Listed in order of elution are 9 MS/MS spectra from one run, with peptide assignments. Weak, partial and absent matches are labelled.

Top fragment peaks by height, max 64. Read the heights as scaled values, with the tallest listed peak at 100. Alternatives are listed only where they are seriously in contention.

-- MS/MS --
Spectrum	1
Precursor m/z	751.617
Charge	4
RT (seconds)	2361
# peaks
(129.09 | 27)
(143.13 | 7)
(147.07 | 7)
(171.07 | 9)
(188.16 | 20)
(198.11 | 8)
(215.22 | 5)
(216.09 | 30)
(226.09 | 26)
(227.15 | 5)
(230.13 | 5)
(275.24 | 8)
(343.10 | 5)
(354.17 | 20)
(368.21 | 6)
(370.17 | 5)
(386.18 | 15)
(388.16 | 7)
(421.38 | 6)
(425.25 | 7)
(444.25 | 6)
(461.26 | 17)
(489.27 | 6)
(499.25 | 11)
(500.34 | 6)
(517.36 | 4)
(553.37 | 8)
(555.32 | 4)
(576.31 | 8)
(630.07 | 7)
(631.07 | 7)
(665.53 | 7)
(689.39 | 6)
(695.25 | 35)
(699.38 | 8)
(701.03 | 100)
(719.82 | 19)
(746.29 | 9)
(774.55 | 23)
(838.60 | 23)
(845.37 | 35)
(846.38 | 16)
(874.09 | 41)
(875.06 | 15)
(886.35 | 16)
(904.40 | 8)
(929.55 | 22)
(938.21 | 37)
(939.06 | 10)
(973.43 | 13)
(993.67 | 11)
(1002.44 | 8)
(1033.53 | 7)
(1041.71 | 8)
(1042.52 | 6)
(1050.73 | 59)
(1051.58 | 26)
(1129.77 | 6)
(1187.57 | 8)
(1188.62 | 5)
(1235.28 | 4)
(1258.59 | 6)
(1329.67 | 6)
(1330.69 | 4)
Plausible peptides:
  NTSTINN(deam)GTPQQAQSMAATIKPGDDWKK: high
  NTSTIN(deam)NGTPQQAQSMAATIKPGDDWKK: very low
Too few site-determining ions to place the modification firmly.
Chemical formula: C126H203N37O46S; Theoretical neutral mass: 3002.4404 Da; Matched intensity: 66%; From protein: Probable ATP-dependent RNA helicase DDX6 (Ddx6, P54823)
Ions assigned (first sequence):
129.09  y1-H2O
147.07  y1
188.16  a2
198.11  b2-H2O
216.09  b2
386.18  b4-H2O
444.25  y3-NH3
461.26  y3
489.27  a5
499.25  b5-H2O
517.36  b5
576.31  y4
630.07  y11(2+)
665.53  y12(2+)
701.03  y19(3+)
719.82  b14-H2O(2+)
746.29  b7
774.55  y14(2+)
838.60  y15(2+)
845.37  y7
846.38  y7+i
874.09  y16(2+)
886.35  b9-H2O
904.40  b9
938.21  y17(2+)
973.43  y8
1002.44  y18(2+)
1050.73  y19(2+)
1187.57  y10
1188.62  y10+i
1258.59  y11
1329.67  y12
1330.69  y12+i

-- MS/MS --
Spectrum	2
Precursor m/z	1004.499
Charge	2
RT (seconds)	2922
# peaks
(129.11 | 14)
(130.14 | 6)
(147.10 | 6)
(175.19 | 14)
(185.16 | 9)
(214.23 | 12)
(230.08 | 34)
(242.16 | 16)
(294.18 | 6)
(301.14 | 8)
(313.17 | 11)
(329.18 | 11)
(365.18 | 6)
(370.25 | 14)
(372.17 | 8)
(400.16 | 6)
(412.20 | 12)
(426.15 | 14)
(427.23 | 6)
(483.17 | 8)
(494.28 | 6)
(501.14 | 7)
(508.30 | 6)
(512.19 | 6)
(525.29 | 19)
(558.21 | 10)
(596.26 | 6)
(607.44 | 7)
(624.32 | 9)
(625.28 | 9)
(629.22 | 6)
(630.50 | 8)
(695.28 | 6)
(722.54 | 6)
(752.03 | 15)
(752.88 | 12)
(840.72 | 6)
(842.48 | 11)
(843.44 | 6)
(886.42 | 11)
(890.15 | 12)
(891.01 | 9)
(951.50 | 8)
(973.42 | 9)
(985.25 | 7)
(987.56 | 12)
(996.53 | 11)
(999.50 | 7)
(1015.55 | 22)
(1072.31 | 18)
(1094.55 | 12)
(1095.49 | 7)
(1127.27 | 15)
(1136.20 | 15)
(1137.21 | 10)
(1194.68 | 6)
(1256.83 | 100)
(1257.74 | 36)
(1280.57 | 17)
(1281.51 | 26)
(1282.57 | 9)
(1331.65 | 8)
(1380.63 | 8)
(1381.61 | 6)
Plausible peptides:
  TQVN(deam)NAVSVDEKDIEAFK: low
  TQVNN(deam)AVSVDEKDIEAFK: low
Too few site-determining ions to place the modification firmly.
Ions assigned (first sequence):
129.11  y1-H2O
147.10  y1
230.08  b2
294.18  y2
301.14  a3
329.18  b3
365.18  y3
426.15  b4-H2O
494.28  y4
558.21  b5
607.44  y5
629.22  b6
722.54  y6
840.72  y15(2+)
886.42  a9
890.15  y16(2+)
1094.55  y9
1095.49  y9+i
1280.57  y11

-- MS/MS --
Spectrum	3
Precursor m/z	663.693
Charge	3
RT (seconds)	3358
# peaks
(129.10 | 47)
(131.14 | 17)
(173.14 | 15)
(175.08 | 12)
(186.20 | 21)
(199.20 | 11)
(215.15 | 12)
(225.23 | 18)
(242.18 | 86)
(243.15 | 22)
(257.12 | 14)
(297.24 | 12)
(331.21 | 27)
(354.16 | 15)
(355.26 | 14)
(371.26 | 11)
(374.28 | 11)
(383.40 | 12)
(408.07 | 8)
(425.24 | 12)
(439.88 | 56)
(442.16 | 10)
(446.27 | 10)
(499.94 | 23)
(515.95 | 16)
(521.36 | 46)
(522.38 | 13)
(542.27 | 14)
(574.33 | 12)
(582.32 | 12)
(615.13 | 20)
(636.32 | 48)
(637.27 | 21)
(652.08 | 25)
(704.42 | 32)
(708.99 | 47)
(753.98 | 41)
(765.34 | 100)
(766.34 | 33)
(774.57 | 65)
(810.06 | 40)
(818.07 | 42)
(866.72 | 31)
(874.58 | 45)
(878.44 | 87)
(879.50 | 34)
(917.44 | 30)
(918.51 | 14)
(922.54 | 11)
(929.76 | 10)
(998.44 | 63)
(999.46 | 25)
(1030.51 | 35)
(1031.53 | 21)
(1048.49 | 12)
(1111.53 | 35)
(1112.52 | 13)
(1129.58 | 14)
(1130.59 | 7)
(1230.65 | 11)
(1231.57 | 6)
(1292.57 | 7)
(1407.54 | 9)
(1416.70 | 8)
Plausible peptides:
  LQIKVN(deam)DEGIIEDARFK: high
Chemical formula: C88H145N23O29; Theoretical neutral mass: 1988.0579 Da; Matched intensity: 61%
Ions assigned:
129.10  y1-H2O
242.18  b2 or b4(2+)
331.21  y8(3+)
383.40  y6(2+)
439.88  y7(2+)
499.94  b9(2+)
515.95  y9-H2O(2+)
521.36  y4
522.38  y4+i
582.32  b5
615.13  b16(3+)
636.32  y5
637.27  y5+i
704.42  y12(2+)
753.98  y13(2+)
765.34  y6
766.34  y6+i
818.07  y14(2+)
874.58  y15(2+)
878.44  y7
879.50  y7+i
998.44  b9
999.46  b9+i
1048.49  y9
1111.53  b10
1112.52  b10+i
1292.57  y11
1407.54  y12

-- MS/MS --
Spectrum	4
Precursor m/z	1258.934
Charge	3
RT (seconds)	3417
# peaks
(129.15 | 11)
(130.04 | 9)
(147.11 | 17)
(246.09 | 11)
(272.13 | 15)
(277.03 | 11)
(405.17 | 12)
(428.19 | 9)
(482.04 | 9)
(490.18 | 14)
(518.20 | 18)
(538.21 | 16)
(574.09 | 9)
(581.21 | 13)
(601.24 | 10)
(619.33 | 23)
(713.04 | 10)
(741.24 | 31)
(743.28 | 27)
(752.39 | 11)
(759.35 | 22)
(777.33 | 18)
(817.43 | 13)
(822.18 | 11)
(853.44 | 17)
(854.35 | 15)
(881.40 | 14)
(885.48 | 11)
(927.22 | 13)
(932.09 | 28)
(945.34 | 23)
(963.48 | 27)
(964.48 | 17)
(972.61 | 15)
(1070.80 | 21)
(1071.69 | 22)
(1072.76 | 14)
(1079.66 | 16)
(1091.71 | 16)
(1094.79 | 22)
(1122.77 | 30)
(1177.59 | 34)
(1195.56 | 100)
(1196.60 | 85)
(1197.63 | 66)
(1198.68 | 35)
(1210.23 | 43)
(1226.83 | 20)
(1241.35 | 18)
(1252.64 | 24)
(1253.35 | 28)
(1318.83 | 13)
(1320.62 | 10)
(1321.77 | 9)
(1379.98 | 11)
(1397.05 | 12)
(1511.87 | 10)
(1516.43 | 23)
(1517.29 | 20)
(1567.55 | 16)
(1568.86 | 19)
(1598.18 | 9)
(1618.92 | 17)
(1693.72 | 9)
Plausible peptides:
  AEELHYPQGEHRADYDREALLGVQEDVDEYVK picked at isotope +1: high
Chemical formula: C164H245N45O58; Theoretical neutral mass: 3772.7605 Da; Matched intensity: 24%; From protein: Reticulocalbin-2 (Rcn2, Q8BP92)
Ions assigned:
129.15  y1-H2O
147.11  y1
246.09  y2
538.21  y4
743.28  b6
752.39  y6
817.43  b14(2+)
932.09  y16(2+)
1079.66  b28(3+)
1122.77  b29(3+)
1210.23  b31(3+)
1252.64  parent-H2O(3+)
1511.87  b26(2+)
1516.43  y26(2+)
1598.18  y27(2+)
1618.92  b28(2+)

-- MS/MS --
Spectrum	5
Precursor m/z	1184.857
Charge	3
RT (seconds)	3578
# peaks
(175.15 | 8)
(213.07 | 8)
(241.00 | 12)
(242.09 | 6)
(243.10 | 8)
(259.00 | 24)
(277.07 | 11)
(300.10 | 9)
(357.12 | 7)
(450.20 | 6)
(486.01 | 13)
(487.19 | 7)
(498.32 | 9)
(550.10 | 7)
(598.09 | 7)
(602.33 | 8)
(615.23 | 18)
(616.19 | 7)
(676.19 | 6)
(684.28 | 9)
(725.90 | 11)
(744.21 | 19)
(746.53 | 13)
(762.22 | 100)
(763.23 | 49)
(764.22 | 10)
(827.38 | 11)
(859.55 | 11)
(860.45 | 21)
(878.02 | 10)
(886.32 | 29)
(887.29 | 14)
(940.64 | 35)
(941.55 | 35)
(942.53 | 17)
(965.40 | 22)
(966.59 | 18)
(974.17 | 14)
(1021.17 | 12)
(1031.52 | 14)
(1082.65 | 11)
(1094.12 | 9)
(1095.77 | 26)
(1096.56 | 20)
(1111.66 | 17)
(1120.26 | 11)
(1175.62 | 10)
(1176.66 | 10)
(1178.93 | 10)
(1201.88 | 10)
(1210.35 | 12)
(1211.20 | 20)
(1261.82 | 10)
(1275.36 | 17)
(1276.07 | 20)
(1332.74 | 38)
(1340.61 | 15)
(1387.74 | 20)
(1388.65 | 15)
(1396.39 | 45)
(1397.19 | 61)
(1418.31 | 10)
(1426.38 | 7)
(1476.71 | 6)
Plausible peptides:
  LIRDGEAMPIEN(deam)HLQLNDETEENQPDSGEEE: very low
  LIRDGEAMPIENHLQLN(deam)DETEENQPDSGEEE: very low
  LIRDGEAMPIENHLQ(deam)LNDETEENQPDSGEEE: very low
Too few site-determining ions to place the modification firmly.
Ions assigned (first sequence):
259.00  y2-H2O
277.07  y2
498.32  b4
550.10  y5
684.28  b6
744.21  y7-H2O
762.22  y7
763.23  y7+i
886.32  b8
887.29  b8+i
965.40  b9-H2O
1095.77  b19(2+)
1178.93  parent-H2O(3+)
1210.35  b21(2+)
1275.36  b22(2+)
1340.61  b12
1396.39  b24(2+)

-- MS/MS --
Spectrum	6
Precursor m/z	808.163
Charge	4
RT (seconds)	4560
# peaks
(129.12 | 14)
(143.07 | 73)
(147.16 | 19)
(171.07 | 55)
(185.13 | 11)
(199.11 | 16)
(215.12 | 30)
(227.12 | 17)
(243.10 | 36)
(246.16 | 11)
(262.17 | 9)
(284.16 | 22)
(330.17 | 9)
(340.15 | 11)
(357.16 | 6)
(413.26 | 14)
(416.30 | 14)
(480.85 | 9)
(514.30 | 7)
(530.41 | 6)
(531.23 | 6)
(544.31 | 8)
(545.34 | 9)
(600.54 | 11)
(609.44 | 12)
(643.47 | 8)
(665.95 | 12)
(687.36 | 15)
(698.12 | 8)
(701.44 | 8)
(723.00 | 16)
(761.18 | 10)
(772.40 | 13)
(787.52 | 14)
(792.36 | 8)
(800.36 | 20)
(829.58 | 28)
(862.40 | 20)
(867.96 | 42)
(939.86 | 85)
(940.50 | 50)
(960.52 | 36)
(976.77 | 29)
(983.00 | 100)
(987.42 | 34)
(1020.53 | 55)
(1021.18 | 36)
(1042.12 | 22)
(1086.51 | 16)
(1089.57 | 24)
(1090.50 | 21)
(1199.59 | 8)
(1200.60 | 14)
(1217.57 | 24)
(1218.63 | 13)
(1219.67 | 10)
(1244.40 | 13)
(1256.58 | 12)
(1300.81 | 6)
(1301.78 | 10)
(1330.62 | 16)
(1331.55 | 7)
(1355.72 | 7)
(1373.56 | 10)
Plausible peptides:
  AVIESENSAERDQ(deam)LLENLQEGMEVKGIVK: low
  AVIESENSAER(cit)DQLLENLQEGMEVKGIVK: very low
  AVIESENSAERDQLLEN(deam)LQEGMEVKGIVK: very low
  AVIESEN(deam)SAERDQLLENLQEGMEVKGIVK: very low
Too few site-determining ions to place the modification firmly.
Ions assigned (first sequence):
129.12  y1-H2O
143.07  a2
147.16  y1
171.07  b2
246.16  y2
284.16  b3
413.26  b4
416.30  y4
480.85  y9(2+)
544.31  y5
545.34  y10(2+)
609.44  y11(2+)
643.47  y6
665.95  y12(2+)
723.00  y13(2+)
772.40  y7 or b14(2+)
787.52  y14(2+)
867.96  y23(3+)
939.86  y25(3+)
960.52  y9
983.00  y26(3+)
1020.53  y27(3+)
1089.57  y10
1090.50  y10+i
1199.59  y11-H2O
1200.60  y21(2+) or y11-NH3
1217.57  y11
1218.63  y11+i
1244.40  y22(2+)
1330.62  y12
1331.55  y12+i

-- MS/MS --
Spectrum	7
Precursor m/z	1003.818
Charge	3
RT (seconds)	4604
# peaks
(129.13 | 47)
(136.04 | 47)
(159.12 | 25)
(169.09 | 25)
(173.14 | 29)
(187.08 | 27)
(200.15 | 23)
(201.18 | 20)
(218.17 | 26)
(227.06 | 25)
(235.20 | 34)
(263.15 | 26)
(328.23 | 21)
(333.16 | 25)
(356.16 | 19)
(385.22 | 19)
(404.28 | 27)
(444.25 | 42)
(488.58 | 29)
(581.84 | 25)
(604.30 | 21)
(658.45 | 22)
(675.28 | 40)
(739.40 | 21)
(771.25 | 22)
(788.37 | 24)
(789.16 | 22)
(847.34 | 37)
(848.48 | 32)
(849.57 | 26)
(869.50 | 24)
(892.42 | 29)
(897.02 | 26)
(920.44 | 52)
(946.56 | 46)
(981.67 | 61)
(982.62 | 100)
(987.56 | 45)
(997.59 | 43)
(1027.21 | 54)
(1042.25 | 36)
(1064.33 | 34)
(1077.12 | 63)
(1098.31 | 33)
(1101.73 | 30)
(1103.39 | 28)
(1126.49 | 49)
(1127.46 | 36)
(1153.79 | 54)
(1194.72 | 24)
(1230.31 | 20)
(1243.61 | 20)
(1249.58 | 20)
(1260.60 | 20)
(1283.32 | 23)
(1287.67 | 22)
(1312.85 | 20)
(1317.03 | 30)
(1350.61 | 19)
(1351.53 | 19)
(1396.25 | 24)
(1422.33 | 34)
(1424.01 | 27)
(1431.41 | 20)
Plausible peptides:
  TAM(ox)DDAWLKLVVDQEDADGRFATPEAK picked at isotope +1: high
Chemical formula: C130H202N34O46S; Theoretical neutral mass: 3007.4233 Da; Matched intensity: 28%
Ions assigned:
129.13  y1-H2O
159.12  imm W
173.14  b2
200.15  y2-H2O
218.17  y2
404.28  b7(2+)
444.25  y4
892.42  a8
920.44  b8
946.56  y25(3+)
997.59  parent-H2O(3+)
1101.73  y20(2+)
1194.72  y21(2+)
1230.31  y22(2+)
1243.61  b11-NH3
1260.60  b11
1283.32  b23(2+)
1287.67  y23(2+)
1396.25  b25(2+)

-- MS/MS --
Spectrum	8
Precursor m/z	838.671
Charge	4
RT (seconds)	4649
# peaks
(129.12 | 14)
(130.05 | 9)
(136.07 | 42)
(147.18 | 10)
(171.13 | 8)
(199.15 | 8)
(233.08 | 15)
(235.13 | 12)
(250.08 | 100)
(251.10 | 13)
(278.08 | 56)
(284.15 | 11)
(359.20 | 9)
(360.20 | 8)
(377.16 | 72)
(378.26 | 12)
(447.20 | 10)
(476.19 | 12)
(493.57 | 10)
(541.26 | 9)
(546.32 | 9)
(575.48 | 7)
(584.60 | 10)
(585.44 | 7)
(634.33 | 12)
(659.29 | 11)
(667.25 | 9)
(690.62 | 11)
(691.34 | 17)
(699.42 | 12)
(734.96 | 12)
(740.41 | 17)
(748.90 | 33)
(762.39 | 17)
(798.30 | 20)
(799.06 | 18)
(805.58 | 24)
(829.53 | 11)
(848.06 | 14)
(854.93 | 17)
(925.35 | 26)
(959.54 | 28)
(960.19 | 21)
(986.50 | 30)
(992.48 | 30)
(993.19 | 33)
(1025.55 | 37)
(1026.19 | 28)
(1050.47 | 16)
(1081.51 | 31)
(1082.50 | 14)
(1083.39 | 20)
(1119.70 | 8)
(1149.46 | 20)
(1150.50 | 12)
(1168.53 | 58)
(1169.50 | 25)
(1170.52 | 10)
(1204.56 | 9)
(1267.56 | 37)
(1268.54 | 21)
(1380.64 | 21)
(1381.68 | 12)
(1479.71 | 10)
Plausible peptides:
  NYVVYETTRN(deam)GQPWYVLVSGVYASKEEAK: moderate
  NYVVYETTRNGQPWYVLVSGVYASKEEAK picked at isotope +1: very low
  NYVVYETTRNGQ(deam)PWYVLVSGVYASKEEAK: very low
Ions assigned (first sequence):
129.12  y1-H2O
136.07  imm Y
147.18  y1
250.08  a2
278.08  b2
359.20  b3-H2O
377.16  b3
378.26  b3+i
476.19  y4 or b4
541.26  y10(2+)
634.33  y12(2+)
691.34  y6
740.41  y14(2+)
762.39  y7
925.35  y8
959.54  y25(3+) or b25(3+)
986.50  b16(2+)
992.48  y26(3+)
1025.55  y27(3+)
1081.51  y10
1082.50  y10+i
1168.53  y11
1169.50  y11+i
1267.56  y12
1268.54  y12+i
1380.64  y13
1381.68  y13+i
1479.71  y14

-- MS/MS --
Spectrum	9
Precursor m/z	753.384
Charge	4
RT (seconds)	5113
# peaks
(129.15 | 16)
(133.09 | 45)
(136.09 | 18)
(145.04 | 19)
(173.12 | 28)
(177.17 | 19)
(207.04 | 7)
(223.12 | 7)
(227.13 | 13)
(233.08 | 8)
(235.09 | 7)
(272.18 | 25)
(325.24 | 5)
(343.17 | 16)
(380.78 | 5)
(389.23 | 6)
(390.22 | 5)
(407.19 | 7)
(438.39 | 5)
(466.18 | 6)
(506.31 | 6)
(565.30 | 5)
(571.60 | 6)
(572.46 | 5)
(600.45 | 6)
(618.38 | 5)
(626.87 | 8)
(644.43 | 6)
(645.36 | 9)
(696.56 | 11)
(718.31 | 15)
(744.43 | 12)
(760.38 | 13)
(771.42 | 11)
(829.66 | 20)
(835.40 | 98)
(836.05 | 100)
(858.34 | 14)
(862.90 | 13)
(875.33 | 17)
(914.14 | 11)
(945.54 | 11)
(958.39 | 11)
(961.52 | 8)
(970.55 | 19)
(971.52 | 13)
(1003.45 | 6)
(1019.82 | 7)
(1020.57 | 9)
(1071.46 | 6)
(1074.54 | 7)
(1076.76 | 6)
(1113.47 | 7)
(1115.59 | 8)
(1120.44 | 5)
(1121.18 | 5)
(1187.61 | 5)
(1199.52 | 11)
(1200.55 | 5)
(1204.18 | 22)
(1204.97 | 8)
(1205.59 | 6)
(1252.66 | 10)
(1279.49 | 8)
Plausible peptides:
  TAVAYPPASLVNTFGEWMAKN(deam)DKTQLR picked at isotope +1: high
Chemical formula: C135H209N35O41S; Theoretical neutral mass: 3008.5066 Da; Matched intensity: 49%
Ions assigned:
136.09  imm Y
145.04  a2
173.12  b2
272.18  b3
325.24  b4-H2O
343.17  b4
380.78  y6(2+)
438.39  y7(2+)
506.31  b5
645.36  y5
696.56  y11(2+)
718.31  y18(3+)
760.38  y6
771.42  b8
835.40  y22(3+)
858.34  b9
862.90  y14(2+)
875.33  y7
961.52  y16-H2O(2+)
970.55  y16(2+)
1003.45  y8
1074.54  y9
1076.76  y18(2+)
1187.61  y10-H2O
1204.18  y21(2+)
1205.59  y10
1252.66  y22(2+)

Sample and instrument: Proteins were proteolysed with trypsin. MS2 spectra: HCD, acquired on Orbitrap Fusion. Fragment m/z values are accurate only to about 0.5.